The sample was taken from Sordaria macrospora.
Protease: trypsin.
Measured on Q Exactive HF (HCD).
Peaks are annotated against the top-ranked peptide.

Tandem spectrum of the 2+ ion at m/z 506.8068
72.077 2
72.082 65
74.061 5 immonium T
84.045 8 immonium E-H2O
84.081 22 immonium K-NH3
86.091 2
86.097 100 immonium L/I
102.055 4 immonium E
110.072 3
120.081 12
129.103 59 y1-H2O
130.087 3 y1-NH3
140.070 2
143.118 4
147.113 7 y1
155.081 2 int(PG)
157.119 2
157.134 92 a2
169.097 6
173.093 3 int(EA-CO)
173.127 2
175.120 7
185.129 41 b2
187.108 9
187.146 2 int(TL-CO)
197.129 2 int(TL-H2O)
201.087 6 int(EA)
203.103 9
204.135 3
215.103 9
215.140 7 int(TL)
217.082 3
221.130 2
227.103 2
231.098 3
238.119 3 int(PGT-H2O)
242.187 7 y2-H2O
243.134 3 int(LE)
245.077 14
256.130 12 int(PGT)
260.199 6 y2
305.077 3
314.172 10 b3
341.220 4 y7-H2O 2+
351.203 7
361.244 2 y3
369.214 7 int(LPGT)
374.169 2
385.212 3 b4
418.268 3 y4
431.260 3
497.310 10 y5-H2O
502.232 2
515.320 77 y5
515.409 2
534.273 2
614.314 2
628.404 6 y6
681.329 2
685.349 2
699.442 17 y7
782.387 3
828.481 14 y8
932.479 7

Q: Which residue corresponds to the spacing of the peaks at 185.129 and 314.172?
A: The gap is 129.043, which matches glutamate (E), residue mass 129.043.

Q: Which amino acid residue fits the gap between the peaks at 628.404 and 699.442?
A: Taking the difference yields 71.038, in agreement with alanine (A), residue mass 71.037.

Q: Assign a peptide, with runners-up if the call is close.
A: ALEALPGTLK (99%)

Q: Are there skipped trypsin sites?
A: None present.

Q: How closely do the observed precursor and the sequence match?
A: Error in ppm: +2.6 (calculated m/z 506.8055).

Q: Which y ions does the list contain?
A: y1, y2, y3, y4, y5, y6, y7 and y8.

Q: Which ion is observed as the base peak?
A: That peak, m/z 86.097, is immonium L/I: the immonium ion of leucine or isoleucine.